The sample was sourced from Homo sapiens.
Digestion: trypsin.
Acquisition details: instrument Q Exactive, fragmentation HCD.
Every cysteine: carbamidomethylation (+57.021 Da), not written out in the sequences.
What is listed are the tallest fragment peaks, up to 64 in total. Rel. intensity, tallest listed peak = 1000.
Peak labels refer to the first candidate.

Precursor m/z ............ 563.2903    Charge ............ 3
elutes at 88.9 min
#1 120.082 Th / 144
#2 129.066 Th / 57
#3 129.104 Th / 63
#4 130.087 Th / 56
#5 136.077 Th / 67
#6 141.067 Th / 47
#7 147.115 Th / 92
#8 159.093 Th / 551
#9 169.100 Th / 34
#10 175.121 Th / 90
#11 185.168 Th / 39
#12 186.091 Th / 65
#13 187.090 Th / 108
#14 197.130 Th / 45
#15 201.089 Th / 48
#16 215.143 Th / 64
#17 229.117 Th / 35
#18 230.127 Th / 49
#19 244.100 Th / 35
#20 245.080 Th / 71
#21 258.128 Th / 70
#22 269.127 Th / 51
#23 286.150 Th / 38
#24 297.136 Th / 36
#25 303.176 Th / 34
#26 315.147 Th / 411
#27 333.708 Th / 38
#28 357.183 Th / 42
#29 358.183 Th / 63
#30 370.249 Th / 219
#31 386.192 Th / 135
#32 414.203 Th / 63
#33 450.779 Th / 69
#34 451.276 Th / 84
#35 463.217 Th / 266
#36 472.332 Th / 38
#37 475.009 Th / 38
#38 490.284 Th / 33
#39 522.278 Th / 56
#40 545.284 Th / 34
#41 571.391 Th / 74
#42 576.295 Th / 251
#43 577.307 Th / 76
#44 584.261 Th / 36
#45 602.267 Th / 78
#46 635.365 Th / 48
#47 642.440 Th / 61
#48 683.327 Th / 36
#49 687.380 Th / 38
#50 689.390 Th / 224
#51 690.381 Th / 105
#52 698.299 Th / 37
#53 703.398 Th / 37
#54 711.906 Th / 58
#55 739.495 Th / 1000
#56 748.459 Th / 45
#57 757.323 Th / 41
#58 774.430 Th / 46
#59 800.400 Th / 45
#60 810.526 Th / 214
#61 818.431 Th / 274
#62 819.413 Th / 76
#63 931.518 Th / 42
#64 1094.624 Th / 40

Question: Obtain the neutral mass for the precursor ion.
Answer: Applying (m/z − 1.00728) × 3 yields 1686.849 Da.

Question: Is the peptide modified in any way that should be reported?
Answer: No, nothing to report.

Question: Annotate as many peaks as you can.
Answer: {"y1": 175.121, "y2": 303.176, "y3": 463.217, "y4": 576.295, "y5": 689.390, "y6": 818.431, "y7": 931.518, "y11++": 687.380, "b3": 186.091, "b5": 414.203, "y2-NH3": 286.150, "y6-H2O": 800.400, "y8-NH3++": 522.278, "int. GAEV": 357.183}

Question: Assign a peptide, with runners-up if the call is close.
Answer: {"GGAEVVDEIELLCQR": "99%"}

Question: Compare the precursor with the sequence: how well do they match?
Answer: The m/z calculates to 563.2822, so the error is +14.4 ppm.